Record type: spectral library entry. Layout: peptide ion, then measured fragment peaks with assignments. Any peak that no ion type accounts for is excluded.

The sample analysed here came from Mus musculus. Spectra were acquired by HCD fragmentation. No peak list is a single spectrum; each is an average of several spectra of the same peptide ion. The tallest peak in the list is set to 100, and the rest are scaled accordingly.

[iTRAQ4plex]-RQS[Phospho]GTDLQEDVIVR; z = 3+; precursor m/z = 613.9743
[101.07,13] [immonium Q],
[145.11,9] [cleaved tag],
[175.12,37] [y1],
[249.65,31] [b3-H3PO4 2+],
[257.16,8] [y2-NH3],
[274.19,15] [y2],
[278.16,10] [b4-H3PO4 2+],
[298.64,4] [b3 2+],
[368.67,12] [b5-H2O 2+],
[386.20,100] [b6-H3PO4 2+],
[387.27,23] [y3],
[420.73,12] [y7-H2O 2+],
[426.18,21] [b6-H2O 2+],
[435.19,83] [b6 2+],
[442.74,12] [b7-H3PO4 2+],
[486.34,45] [y4],
[491.73,7] [b7 2+],
[498.30,9] [b3-H3PO4],
[506.77,19] [b8-H3PO4 2+],
[546.75,5] [b8-H2O 2+],
[555.76,9] [b8 2+],
[581.32,14] [precursor-H3PO4 3+],
[601.37,44] [y5],
[608.30,6] [precursor-NH3 3+],
[628.80,7] [b10-H3PO4 2+],
[669.28,5] [b10-NH3 2+],
[677.79,5] [b10 2+],
[678.30,6] [b10 2+ isotope],
[712.40,8] [y6-H2O],
[730.41,60] [y6],
[771.39,20] [b6-H3PO4],
[840.45,5] [y7-H2O],
[841.45,19] [y7-NH3],
[858.47,31] [y7],
[869.36,10] [b6],
[884.47,11] [b7-H3PO4],
[971.55,17] [y8],
[982.45,6] [b7]
Confidence in the match: secure

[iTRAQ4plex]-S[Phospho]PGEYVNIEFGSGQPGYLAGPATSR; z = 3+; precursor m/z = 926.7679
[101.07,6] [immonium Q],
[102.06,7] [immonium E],
[120.08,48] [immonium F],
[136.08,17] [immonium Y],
[145.06,13] [internal GS],
[145.11,9] [cleaved tag],
[155.08,26] [internal PG],
[175.12,10] [y1],
[186.09,8] [internal GQ],
[200.14,5] [internal NI-CO],
[205.10,5] [internal FG],
[226.12,5] [internal QP],
[228.13,6] [internal NI],
[243.13,5] [internal IE],
[262.15,7] [y2],
[273.12,7] [internal SGQ],
[284.12,5] [internal PGE],
[292.13,5] [internal FGS],
[318.14,26] [internal PGY],
[330.14,6] [internal GSGQ],
[339.20,5] [internal LAGP],
[357.18,5] [internal NIE],
[431.23,7] [internal PGYL],
[466.18,6] [b3],
[497.25,7] [b4-H3PO4],
[502.27,6] [internal PGYLA],
[531.29,18] [y5],
[545.29,14] [y11 2+],
[571.29,6] [y6-NH3],
[588.31,52] [y6],
[595.23,26] [b4],
[659.35,52] [y7],
[758.29,24] [b5],
[772.43,35] [y8],
[829.36,6] [a6],
[857.36,22] [b6],
[873.42,9] [b7-H3PO4],
[935.50,10] [y9],
[971.40,35] [b7],
[986.51,8] [b8-H3PO4],
[992.52,14] [y10],
[1072.54,5] [y11-NH3],
[1084.48,11] [b8],
[1089.57,100] [y11],
[1115.55,6] [b9-H3PO4],
[1213.52,16] [b9],
[1274.65,6] [y13],
[1418.71,6] [y15]
Confidence in the match: secure

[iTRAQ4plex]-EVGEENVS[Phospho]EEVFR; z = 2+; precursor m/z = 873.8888
[112.09,6] [immonium R-NH3],
[120.08,9] [immonium F],
[145.11,25] [cleaved tag],
[158.09,9] [y1-NH3],
[175.12,49] [y1],
[246.16,43] [a1],
[274.15,100] [b1],
[305.16,17] [y2-NH3],
[322.19,14] [y2],
[345.23,11] [a2],
[373.22,29] [b2],
[421.26,25] [y3],
[430.24,21] [b3],
[531.29,14] [a4],
[550.30,17] [y4],
[551.30,5] [y4 isotope],
[559.28,32] [b4],
[679.34,11] [y5],
[688.33,26] [b5],
[748.36,18] [y6-H3PO4],
[802.37,21] [b6],
[824.90,68] [precursor-H3PO4 2+],
[847.43,22] [y7-H3PO4],
[901.45,6] [b7],
[961.47,38] [y8-H3PO4],
[1090.52,43] [y9-H3PO4],
[1219.56,19] [y10-H3PO4],
[1228.54,11] [b10-H3PO4],
[1276.58,74] [y11-H3PO4],
[1375.65,67] [y12-H3PO4]
Confidence in the match: secure

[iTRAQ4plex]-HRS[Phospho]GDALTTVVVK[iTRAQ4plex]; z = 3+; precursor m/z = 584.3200
[110.07,6] [immonium H],
[145.11,12] [cleaved tag],
[171.15,11] [internal VV-CO],
[173.13,14] [internal TV-CO],
[199.14,5] [internal VV],
[201.12,9] [internal TV],
[254.15,9] [b3-H3PO4 2+],
[291.22,95] [y1],
[340.17,28] [b5-H3PO4 2+],
[375.69,22] [b6-H3PO4 2+],
[389.16,90] [b5 2+],
[390.28,100] [y2],
[424.68,84] [b6 2+],
[432.23,15] [b7-H3PO4 2+],
[481.22,23] [b7 2+],
[482.76,10] [b8-H3PO4 2+],
[489.35,96] [y3],
[522.74,37] [b8-H2O 2+],
[533.28,11] [b9-H3PO4 2+],
[573.26,15] [b9-H2O 2+],
[573.76,5] [b9-NH3 2+],
[588.42,39] [y4],
[679.33,6] [b5-H3PO4],
[689.47,30] [y5],
[750.38,11] [b6-H3PO4],
[777.31,10] [b5],
[790.52,26] [y6],
[848.35,15] [b6],
[863.46,13] [b7-H3PO4],
[961.44,7] [b7],
[1145.52,5] [b9-H2O]
Confidence in the match: secure